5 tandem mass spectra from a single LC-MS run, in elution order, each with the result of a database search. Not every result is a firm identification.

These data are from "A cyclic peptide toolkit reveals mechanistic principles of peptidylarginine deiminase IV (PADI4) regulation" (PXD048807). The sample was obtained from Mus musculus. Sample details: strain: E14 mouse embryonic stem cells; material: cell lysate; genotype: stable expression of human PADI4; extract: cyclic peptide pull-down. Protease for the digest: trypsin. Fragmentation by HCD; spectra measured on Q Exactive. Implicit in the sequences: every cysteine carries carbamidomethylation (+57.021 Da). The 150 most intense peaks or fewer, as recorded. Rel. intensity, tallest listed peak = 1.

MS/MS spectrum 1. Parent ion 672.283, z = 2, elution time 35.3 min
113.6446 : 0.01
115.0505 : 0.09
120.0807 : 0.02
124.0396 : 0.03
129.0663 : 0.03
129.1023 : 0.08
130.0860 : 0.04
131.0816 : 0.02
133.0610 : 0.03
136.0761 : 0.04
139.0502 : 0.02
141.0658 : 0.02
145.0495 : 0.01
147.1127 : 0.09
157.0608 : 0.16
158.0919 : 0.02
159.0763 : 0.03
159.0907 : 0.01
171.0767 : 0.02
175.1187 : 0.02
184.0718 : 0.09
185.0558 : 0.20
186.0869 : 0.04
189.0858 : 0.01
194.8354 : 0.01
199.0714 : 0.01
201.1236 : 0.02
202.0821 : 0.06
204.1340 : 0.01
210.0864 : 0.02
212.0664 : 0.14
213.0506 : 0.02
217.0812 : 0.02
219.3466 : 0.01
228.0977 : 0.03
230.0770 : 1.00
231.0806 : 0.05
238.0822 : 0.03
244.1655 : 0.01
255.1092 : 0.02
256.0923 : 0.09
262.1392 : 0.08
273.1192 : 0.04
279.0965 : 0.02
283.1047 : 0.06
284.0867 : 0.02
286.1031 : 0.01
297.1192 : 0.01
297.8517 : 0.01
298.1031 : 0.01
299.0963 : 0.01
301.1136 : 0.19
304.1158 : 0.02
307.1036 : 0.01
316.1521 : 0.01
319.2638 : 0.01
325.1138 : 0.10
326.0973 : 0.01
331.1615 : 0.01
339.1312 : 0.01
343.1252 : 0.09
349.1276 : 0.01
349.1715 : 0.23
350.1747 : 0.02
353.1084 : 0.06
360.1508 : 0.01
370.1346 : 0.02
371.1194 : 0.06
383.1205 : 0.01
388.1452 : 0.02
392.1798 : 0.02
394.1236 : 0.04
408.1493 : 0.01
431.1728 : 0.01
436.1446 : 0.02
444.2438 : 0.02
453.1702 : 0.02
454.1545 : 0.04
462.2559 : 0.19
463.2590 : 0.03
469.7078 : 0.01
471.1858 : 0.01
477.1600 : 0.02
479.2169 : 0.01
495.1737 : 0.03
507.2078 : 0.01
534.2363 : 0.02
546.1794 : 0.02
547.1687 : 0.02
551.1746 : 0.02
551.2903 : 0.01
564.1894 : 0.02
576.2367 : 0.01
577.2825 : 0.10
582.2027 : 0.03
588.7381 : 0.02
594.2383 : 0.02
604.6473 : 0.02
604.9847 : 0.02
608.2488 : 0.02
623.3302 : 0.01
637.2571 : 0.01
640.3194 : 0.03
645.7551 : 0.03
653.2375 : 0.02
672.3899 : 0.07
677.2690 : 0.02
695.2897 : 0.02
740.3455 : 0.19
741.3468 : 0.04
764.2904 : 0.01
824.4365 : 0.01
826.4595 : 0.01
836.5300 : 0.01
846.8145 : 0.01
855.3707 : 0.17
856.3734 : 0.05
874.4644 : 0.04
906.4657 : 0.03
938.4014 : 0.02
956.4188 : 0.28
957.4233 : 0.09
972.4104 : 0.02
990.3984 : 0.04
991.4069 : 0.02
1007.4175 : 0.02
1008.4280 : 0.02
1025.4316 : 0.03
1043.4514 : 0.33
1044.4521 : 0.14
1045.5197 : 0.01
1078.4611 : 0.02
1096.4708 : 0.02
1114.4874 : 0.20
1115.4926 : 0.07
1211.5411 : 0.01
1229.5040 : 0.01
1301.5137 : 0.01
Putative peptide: NN[Deamidated]ASTDYDLSDK, probability 0.80; N[Deamidated]NASTDYDLSDK, probability 0.20
The peaks do not settle the modification site.
Observed mass: 1342.551 Da
Explained peaks (first sequence):
mz,ion
129.1023,y1-H2O
130.0860,y1-NH3
131.0816,internal AS-CO
136.0761,imm Y
141.0658,internal AS-H2O
147.1127,y1
159.0763,internal AS
171.0767,internal ST-H2O
189.0858,internal ST
199.0714,internal TD-H2O
201.1236,internal LS
202.0821,a2
212.0664,b2-H2O
213.0506,b2-NH3
217.0812,internal TD
230.0770,b2
231.0806,b2 M+1
262.1392,y2
273.1192,a3
279.0965,internal DY
283.1047,b3-H2O
284.0867,b3-NH3
286.1031,internal STD-H2O
301.1136,b3
304.1158,internal STD
316.1521,internal DLS
331.1615,y3-H2O
349.1715,y3
350.1747,y3 M+1
360.1508,a4
370.1346,b4-H2O
371.1194,b4-NH3
388.1452,b4
392.1798,internal YDL
394.1236,internal DYD
444.2438,y4-H2O
462.2559,y4
463.2590,y4 M+1
469.7078,y8-H2O^2
471.1858,b5-H2O
495.1737,internal TDYD
507.2078,internal DYDL
577.2825,y5
740.3455,y6
741.3468,y6 M+1
855.3707,y7
856.3734,y7 M+1
938.4014,y8-H2O
956.4188,y8
957.4233,y8 M+1
1025.4316,y9-H2O
1043.4514,y9
1044.4521,y9 M+1
1096.4708,y10-H2O
1114.4874,y10
1115.4926,y10 M+1
1229.5040,y11

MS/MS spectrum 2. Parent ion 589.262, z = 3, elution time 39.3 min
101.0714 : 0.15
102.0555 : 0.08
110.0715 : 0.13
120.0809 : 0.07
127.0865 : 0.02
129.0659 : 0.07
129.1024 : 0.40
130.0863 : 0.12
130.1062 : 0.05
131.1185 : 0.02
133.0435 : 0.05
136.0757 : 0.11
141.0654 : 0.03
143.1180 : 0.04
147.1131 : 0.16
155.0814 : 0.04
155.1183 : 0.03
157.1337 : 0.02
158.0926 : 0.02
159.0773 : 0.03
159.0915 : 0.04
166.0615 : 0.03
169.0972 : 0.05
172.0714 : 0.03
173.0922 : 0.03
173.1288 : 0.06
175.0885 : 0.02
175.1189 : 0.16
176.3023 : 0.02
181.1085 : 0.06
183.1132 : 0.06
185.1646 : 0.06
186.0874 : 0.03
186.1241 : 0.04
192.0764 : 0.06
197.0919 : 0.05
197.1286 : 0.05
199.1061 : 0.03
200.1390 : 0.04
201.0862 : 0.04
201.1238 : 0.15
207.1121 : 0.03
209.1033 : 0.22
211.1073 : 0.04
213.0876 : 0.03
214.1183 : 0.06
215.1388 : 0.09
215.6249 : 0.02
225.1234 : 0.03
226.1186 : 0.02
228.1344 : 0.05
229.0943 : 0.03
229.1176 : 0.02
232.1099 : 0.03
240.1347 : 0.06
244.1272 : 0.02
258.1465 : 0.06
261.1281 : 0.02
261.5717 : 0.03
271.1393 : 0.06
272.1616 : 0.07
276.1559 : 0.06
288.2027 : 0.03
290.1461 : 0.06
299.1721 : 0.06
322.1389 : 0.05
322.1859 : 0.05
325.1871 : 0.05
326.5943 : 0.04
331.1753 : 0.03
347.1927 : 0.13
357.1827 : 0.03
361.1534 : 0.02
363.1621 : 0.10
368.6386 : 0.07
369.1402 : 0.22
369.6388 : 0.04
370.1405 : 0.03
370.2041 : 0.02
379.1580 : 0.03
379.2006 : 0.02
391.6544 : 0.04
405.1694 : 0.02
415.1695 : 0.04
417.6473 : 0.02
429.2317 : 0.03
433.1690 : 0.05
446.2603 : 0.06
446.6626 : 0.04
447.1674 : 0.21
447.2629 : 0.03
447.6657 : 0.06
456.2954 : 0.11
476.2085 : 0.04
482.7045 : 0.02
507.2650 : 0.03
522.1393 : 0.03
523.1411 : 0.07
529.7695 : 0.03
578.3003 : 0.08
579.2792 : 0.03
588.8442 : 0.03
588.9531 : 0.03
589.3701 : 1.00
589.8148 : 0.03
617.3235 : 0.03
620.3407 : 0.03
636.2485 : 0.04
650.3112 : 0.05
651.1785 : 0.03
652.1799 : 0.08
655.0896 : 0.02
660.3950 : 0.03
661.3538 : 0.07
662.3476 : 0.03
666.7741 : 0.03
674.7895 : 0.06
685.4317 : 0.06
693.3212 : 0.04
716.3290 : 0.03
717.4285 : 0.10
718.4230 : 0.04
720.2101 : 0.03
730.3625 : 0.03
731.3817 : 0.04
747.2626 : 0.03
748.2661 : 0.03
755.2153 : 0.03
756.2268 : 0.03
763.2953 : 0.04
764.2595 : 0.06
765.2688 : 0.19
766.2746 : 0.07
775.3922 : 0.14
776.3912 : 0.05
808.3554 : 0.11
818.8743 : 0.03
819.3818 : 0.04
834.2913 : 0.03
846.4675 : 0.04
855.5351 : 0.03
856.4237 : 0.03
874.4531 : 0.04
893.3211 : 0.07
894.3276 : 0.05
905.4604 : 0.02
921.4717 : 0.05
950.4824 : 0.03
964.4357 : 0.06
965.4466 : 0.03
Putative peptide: AHLM[Oxidation]EIQVNGGTVAEK with an iron(III) ion in place of three protons (+52.911 Da) (unlocalised), probability 0.90
Observed mass: 1764.764 Da
Explained peaks:
mz,ion
101.0714,imm Q
102.0555,imm E
110.0715,imm H
129.1024,y1-H2O
130.0863,y1-NH3
130.1062,y1-H2O M+1
147.1131,y1
181.1085,a2
209.1033,b2
229.0943,internal NGG
258.1465,y2-H2O
271.1393,internal VNG
272.1616,internal TVA
276.1559,y2
322.1859,b3
331.1753,y7^2
347.1927,y3
379.2006,y8-H2O^2
429.2317,y4-NH3
446.2603,y4
446.6626,b7^2
447.2629,y4 M+1
651.1785,b5
661.3538,y7
764.2595,b6
775.3922,y8
776.3912,y8 M+1
874.4531,y9

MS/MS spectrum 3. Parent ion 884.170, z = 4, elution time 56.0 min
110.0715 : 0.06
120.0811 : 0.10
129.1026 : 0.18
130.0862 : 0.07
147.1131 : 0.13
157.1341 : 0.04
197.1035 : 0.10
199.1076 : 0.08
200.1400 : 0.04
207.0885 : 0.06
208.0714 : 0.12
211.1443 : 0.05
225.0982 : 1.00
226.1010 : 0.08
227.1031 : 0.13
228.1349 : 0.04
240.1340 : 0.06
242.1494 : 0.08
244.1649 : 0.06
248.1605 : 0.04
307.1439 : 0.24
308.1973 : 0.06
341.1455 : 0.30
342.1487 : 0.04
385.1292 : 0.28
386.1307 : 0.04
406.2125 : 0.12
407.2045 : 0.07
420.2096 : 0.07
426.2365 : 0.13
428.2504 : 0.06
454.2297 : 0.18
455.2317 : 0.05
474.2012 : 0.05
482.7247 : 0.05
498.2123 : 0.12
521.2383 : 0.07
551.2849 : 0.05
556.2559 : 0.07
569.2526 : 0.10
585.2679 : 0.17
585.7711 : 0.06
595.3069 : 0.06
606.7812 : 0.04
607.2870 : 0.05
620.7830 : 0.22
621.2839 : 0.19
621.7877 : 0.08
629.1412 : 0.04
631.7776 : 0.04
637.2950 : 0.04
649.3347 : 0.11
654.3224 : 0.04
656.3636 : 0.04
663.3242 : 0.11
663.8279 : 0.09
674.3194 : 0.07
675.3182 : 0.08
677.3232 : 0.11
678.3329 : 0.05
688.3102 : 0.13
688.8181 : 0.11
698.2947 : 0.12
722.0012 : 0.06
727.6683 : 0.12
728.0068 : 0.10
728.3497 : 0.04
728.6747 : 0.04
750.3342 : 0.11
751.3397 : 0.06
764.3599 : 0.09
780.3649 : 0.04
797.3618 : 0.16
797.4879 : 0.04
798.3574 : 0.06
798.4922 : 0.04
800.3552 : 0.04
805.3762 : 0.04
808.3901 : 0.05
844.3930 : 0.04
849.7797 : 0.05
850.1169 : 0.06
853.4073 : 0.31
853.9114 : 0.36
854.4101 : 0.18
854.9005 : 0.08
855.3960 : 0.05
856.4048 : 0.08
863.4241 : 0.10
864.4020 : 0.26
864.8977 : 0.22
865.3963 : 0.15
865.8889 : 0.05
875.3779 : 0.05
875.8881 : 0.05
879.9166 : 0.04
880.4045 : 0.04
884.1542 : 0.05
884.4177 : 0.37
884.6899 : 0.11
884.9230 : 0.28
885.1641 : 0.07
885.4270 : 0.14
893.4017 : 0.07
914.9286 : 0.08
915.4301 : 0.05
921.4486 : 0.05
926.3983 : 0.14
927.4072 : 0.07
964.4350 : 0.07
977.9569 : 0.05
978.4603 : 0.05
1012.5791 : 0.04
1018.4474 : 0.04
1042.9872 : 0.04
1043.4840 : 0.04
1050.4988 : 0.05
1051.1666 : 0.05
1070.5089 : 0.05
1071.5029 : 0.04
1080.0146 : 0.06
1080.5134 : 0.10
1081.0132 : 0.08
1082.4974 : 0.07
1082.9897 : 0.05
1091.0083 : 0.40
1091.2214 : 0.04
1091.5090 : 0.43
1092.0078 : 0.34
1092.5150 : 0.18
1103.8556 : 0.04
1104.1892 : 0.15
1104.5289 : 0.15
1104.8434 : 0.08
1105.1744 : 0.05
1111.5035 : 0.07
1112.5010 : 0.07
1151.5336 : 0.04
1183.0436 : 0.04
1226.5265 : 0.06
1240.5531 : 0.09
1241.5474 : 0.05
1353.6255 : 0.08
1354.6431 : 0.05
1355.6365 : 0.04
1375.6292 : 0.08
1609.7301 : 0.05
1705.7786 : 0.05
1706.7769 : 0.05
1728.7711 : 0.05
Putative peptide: unidentified
Observed mass: 3532.651 Da

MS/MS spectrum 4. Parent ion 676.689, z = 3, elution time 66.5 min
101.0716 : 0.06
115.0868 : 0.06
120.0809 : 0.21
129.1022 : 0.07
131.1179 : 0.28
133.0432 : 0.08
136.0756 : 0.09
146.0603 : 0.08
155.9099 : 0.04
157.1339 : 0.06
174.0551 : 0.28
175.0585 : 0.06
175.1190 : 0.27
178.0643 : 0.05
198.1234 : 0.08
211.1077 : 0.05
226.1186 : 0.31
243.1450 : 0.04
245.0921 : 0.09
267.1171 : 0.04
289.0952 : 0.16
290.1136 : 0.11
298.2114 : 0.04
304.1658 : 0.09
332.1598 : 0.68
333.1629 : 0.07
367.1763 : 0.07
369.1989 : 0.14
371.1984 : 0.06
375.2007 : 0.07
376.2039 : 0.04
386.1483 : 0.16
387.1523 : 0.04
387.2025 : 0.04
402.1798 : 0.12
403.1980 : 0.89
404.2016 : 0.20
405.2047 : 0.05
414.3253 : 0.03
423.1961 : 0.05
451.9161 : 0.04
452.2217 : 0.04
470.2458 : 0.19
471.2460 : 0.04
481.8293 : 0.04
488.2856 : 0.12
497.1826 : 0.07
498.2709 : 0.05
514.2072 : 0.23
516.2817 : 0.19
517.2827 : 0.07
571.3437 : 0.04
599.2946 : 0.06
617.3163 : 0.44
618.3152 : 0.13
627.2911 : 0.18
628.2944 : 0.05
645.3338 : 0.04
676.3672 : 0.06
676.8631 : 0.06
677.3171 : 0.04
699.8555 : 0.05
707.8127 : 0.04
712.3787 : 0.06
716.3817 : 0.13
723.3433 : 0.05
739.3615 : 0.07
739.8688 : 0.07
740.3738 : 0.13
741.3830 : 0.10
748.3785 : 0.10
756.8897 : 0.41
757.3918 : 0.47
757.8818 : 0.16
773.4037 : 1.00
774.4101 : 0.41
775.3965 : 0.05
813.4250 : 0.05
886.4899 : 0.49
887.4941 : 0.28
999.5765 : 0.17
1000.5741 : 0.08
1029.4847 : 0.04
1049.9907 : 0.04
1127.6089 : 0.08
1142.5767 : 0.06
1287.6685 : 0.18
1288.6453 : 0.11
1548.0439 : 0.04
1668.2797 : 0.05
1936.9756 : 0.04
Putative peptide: LW[Dioxidation]ALPQCQLLGVFTGHR, probability 0.90
Chemical formula: C92H142N26O24S; Matched intensity: 77%; Observed mass: 2027.045 Da
Explained peaks:
mz,ion
101.0716,imm Q
120.0809,imm F
133.0432,imm C(cam)
175.1190,y1
198.1234,internal PQ-CO
226.1186,internal PQ
289.0952,internal QC
290.1136,internal W[Dioxidation]A
304.1658,a2
332.1598,b2
333.1629,b2 M+1
369.1989,y3
375.2007,a3
386.1483,internal PQC
387.1523,internal PQC M+1
387.2025,y7^2
402.1798,internal CQL
403.1980,b3
404.2016,b3 M+1
405.2047,b3 M+2
470.2458,y4
471.2460,y4 M+1
488.2856,a4
498.2709,b4-H2O
514.2072,internal PQCQ
516.2817,b4
517.2827,b4 M+1
617.3163,y5
618.3152,y5 M+1
627.2911,internal PQCQL
628.2944,internal PQCQL M+1
699.8555,y12-NH3^2
716.3817,y6
740.3738,internal PQCQLL
741.3830,internal PQCQLL M+1
748.3785,y13-NH3^2
756.8897,y13^2
757.3918,y13^2 M+1
773.4037,y7
774.4101,y7 M+1
813.4250,y14^2
886.4899,y8
887.4941,y8 M+1
999.5765,y9
1000.5741,y9 M+1
1029.4847,b8
1142.5767,b9
1287.6685,y11

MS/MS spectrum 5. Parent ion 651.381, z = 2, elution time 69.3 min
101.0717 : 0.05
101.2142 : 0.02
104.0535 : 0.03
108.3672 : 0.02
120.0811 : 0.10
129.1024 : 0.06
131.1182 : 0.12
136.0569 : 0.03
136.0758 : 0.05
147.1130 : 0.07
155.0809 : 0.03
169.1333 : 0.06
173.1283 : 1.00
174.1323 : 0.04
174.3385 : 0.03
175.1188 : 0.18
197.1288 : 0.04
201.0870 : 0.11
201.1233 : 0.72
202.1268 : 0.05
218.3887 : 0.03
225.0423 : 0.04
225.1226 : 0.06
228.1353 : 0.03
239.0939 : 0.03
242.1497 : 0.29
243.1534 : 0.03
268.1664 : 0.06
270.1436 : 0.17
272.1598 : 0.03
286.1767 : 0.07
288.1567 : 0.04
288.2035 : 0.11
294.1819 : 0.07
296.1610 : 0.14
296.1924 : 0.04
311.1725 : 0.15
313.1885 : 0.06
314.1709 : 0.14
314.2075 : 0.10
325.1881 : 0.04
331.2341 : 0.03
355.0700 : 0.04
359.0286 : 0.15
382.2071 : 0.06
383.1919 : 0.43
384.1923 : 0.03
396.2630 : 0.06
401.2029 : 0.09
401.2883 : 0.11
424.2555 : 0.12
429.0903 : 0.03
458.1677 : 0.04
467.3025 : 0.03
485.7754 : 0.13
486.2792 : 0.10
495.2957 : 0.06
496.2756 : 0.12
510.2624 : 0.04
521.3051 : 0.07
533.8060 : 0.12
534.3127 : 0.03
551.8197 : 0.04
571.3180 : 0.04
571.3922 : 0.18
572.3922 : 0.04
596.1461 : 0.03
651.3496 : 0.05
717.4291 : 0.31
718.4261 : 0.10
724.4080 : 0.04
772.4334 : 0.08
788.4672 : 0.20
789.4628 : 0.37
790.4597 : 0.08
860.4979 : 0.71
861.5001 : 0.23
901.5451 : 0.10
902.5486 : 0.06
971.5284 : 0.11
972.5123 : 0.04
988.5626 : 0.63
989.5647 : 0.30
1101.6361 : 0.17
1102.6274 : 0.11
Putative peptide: SLLQAW[Dioxidation]GLILR, probability 0.90
Chemical formula: C60H100N16O16; Matched intensity: 57%; Observed mass: 1300.747 Da
Explained peaks:
mz,ion
101.0717,imm Q
173.1283,a2
174.1323,a2 M+1
175.1188,y1
201.1233,b2
202.1268,b2 M+1
242.1497,internal LQ
243.1534,internal LQ M+1
288.2035,y2
313.1885,internal LQA
314.2075,b3
401.2883,y3
424.2555,b4-H2O
495.2957,b5-H2O
496.2756,b5-NH3
571.3922,y5
572.3922,y5 M+1
772.4334,y6-NH3
789.4628,y6
790.4597,y6 M+1
860.4979,y7
861.5001,y7 M+1
971.5284,y8-NH3
988.5626,y8
989.5647,y8 M+1
1101.6361,y9